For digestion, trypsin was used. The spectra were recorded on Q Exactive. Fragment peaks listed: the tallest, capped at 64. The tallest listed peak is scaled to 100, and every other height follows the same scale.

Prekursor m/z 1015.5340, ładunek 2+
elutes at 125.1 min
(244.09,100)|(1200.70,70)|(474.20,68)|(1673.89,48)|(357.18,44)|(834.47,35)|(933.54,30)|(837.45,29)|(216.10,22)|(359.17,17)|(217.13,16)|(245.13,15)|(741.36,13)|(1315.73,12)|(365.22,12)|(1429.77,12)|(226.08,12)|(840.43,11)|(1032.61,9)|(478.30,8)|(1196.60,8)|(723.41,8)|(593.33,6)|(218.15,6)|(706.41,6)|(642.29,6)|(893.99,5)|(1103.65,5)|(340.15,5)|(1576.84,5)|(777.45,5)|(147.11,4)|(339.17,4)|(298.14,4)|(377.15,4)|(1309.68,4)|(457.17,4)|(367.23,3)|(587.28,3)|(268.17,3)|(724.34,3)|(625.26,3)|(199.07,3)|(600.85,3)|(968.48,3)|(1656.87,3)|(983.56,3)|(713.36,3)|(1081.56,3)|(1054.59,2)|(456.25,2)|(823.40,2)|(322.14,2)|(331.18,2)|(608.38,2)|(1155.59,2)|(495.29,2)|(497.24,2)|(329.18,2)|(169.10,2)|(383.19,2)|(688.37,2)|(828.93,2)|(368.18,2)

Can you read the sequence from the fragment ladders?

Given a precursor m/z of 1015.5340 and a charge of 2+, the neutral mass equals 2029.053 Da.

The y ladder begins at 19.018 (water plus a proton) and is read from the C-terminus:
y1 147.11: +128.09 = K
y2 218.15: +71.04 = A
y3 365.22: +147.07 = F
y4 478.30: +113.08 = L/I
y5 593.33: +115.03 = D
y6 706.41: +113.08 = L/I
y7 777.45: +71.04 = A
y8 834.47: +57.02 = G
y9 933.54: +99.07 = V
y10 1032.61: +99.07 = V
y11 1103.65: +71.04 = A
y12 1200.70: +97.05 = P
y13 1315.73: +115.03 = D
y14 1429.77: +114.04 = N
y15 1576.84: +147.07 = F
y16 1673.89: +97.05 = P
Taking the last y ion from MH+ leaves 356.17 = a gap, not read here

b ladder from the N-terminus, baseline proton = 1.007:
b2 244.09: +243.08 = a gap that could be D + Q, or E + N, or G + W
b3 357.18: +113.09 = L/I
b? 1196.60: +839.42 = a gap, not read here

Result: {243.08}LPFNDPAVVGALDLFAK, incomplete where a mass is shown. Read L as L or I.

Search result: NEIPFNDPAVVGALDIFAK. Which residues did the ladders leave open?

NE accounts for the 243.08 gap (calc. 243.086).
The whole peptide comes to 2029.052 Da, against 2029.053 measured.

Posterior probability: 99%
Peak labels: y1 = 147.11; int(PA) = 169.10; a2 = 216.10; int(PF-CO) = 217.13; y2 = 218.15; b2-H2O = 226.08; b2 = 244.09; int(PF) = 245.13; int(PAV) = 268.17; a3 = 329.18; b3-H2O = 339.17; b3-NH3 = 340.15; b3 = 357.18; int(PFN) = 359.17; y3 = 365.22; int(PAVV) = 367.23; int(FND) = 377.15; int(DPAV) = 383.19; int(PFND) = 474.20; y4 = 478.30; int(PAVVGA) = 495.29; y5 = 593.33; y12(2+) = 600.85; int(PFNDPA) = 642.29; y6 = 706.41; y7 = 777.45; y16-NH3(2+) = 828.93; y8 = 834.47; y16(2+) = 837.45; y17(2+) = 893.99; y9 = 933.54; y10 = 1032.61; y11 = 1103.65; b11 = 1196.60; y12 = 1200.70; y13 = 1315.73; y14 = 1429.77; y15 = 1576.84; y16-NH3 = 1656.87; y16 = 1673.89